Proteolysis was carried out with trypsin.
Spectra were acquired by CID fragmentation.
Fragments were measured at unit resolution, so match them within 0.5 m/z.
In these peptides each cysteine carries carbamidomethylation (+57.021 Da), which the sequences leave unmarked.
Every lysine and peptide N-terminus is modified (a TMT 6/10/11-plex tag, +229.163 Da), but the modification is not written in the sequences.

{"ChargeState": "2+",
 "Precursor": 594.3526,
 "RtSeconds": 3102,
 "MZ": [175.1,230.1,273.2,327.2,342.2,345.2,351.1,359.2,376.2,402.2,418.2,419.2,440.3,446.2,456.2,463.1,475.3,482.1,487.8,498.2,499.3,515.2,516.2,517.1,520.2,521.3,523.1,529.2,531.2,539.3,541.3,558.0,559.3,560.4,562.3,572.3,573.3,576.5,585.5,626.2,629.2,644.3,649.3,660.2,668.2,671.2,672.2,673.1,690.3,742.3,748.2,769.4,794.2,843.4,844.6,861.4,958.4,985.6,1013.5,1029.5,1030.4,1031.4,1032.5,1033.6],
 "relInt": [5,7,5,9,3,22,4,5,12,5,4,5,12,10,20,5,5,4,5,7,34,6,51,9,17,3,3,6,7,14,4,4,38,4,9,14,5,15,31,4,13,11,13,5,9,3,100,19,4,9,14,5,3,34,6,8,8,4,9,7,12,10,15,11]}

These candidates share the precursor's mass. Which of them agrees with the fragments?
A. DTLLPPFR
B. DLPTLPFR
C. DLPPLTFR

A, namely DTLLPPFR. A count of matched b and y ions gives 12 for A, 6 for B and 4 for C.

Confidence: 99%
Annotated peaks: 175.1 (y1); 345.2 (b1); 402.2 (y3-NH3); 418.2 (a2); 419.2 (y3); 446.2 (b2); 516.2 (y4); 517.1 (y4 isotope); 531.2 (a3); 541.3 (b3-H2O); 559.3 (b3); 560.4 (b3 isotope); 585.5 (p-H2O²⁺); 629.2 (y5); 644.3 (a4); 672.2 (b4); 673.1 (b4 isotope); 742.3 (y6); 769.4 (b5); 843.4 (y7); 844.6 (y7 isotope); 985.6 (a7); 1013.5 (b7)